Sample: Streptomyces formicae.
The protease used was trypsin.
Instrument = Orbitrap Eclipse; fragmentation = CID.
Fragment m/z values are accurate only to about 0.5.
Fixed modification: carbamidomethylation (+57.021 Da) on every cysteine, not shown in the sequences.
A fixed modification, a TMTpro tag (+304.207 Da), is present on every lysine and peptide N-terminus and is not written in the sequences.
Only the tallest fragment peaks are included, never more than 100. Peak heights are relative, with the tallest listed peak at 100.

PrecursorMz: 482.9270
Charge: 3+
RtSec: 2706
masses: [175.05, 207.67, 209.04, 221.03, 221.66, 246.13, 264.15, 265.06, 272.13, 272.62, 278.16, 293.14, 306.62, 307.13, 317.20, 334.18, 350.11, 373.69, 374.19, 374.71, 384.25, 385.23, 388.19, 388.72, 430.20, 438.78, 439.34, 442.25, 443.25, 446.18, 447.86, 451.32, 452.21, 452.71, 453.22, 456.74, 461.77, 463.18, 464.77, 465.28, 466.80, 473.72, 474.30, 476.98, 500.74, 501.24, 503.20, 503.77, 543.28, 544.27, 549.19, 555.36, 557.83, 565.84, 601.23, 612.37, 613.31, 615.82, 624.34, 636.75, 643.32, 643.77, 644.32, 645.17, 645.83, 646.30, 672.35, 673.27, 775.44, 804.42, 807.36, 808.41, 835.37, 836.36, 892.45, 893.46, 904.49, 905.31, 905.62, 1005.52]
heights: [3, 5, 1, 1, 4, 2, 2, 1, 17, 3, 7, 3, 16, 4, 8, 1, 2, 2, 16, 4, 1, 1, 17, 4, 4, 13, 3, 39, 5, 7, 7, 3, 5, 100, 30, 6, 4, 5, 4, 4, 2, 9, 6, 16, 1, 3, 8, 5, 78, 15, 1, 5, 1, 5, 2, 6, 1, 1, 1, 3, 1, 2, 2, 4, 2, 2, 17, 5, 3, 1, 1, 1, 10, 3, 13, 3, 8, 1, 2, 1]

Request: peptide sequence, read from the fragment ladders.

At charge 3+, a precursor m/z of 482.9270 gives a neutral mass of 1445.759 Da.

With water plus a proton (19.018) as the starting point, the y ladder from the C-terminus reads:
y1 175.05: +156.03 = R
y3 317.20: +142.15 = a gap consistent with A + A
y4 446.18: +128.98 = E
y5 543.28: +97.10 = P
y6 672.35: +129.07 = E
y7 835.37: +163.02 = Y
y8 892.45: +57.08 = G
y9 1005.52: +113.07 = L/I
Intact peptide (MH+) less the final y ion: 441.25 = H with the terminal +304.21

With a proton (1.007) as the starting point, the b ladder from the N-terminus reads:
b1 442.25: +441.24 = H with the terminal +304.21
b2 555.36: +113.11 = L/I
b3 612.37: +57.01 = G
b4 775.44: +163.07 = Y
b5 904.49: +129.05 = E

Sequence with mass gaps: HLGYEPE(142.15 Da)R. Mass does not tell L from I, so L stands for either.

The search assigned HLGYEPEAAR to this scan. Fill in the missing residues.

142.15: AA, 142.074 by calculation
The whole peptide comes to 1445.759 Da, against 1445.759 measured.

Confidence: confident, 99%
Fragment ions: 175.05: y1, 317.20: y3, 446.18: y4, 543.28: y5, 272.13: y5^2+, 672.35: y6, 835.37: y7, 892.45: y8, 1005.52: y9, 503.20: y9^2+, 442.25: b1, 221.66: b1^2+, 555.36: b2, 278.16: b2^2+, 612.37: b3, 306.62: b3^2+, 775.44: b4, 388.19: b4^2+, 904.49: b5, 452.71: b5^2+, 501.24: b6^2+, 565.84: b7^2+, 601.23: b8^2+, 636.75: b9^2+, 476.98: parent-18^3+, 443.25: b1 isotope, 544.27: y5 isotope, 613.31: b3 isotope, 673.27: y6 isotope, 836.36: y7 isotope, 893.46: y8 isotope, 905.31: b5 isotope